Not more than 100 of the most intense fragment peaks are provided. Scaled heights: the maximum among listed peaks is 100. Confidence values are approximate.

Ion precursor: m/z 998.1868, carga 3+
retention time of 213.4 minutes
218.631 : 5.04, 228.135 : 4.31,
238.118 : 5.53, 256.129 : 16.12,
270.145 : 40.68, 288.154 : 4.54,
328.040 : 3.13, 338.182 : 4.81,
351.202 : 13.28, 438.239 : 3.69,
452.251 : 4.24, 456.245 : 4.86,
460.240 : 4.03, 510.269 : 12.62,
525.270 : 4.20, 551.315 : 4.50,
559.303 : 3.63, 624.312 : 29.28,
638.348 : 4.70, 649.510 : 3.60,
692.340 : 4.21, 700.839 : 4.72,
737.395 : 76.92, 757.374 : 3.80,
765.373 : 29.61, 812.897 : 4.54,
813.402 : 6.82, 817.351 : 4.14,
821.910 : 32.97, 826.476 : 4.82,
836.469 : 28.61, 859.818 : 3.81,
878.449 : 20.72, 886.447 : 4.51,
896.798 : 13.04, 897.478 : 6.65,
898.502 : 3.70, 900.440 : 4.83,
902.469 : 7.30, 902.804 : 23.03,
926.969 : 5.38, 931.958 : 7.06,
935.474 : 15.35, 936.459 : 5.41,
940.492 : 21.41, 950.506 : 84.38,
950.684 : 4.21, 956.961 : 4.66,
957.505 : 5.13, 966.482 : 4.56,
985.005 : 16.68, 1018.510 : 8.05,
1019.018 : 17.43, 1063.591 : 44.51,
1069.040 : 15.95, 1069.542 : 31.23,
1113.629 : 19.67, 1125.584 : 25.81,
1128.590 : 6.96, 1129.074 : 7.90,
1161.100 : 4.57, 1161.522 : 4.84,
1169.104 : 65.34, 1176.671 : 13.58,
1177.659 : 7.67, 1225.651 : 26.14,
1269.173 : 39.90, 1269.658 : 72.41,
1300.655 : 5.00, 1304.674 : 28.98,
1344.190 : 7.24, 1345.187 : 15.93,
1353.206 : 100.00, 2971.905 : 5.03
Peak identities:
  338.18 y2
  510.27 y4
  624.31 y5
  737.40 y6
  836.47 y7
  950.51 y8
  1063.59 y9
  1176.67 y10
  1018.51 y17(2+)
  1069.04 y18(2+)
  1125.58 y19(2+)
  1169.10 y20(2+)
  1225.65 y21(2+)
  1269.17 y22(2+)
  1304.67 y23(2+)
  1353.21 y24(2+)
  902.47 y24(3+)
  288.15 b3
  456.25 b5
  1113.63 b11
  1128.59 b21(2+)
  931.96 y16-NH3(2+)
  1344.19 y24-H2O(2+)
  270.15 b3-H2O
  438.24 b5-H2O
  525.27 b6-H2O
  638.35 b7-H2O
  900.44 b17-NH3(2+)
  956.96 b18-NH3(2+)
  228.14 internal-LN
  238.12 internal-PAS-H2O
  256.13 internal-PAS
  902.80 y24(3+)+i
  1019.02 y17(2+)+i
  1069.54 y18(2+)+i
Best candidate: SSLPASLSLTRPC[+57.0215]SETELLNVINATYR (99%)
Modified residues: carbamidomethylation on C13
Explained intensity: 68%
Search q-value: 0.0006
Precursor neutral mass: 2991.539 Da
Order taken from the database: S1-L3, P12-E17, A24-T25, Y26-R27

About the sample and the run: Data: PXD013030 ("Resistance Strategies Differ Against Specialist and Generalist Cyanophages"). Experimental condition: organism: Synechococcus; treatment: cyanophage infection. Peptides were produced with trypsin as the protease. Measured on Q Exactive (HCD).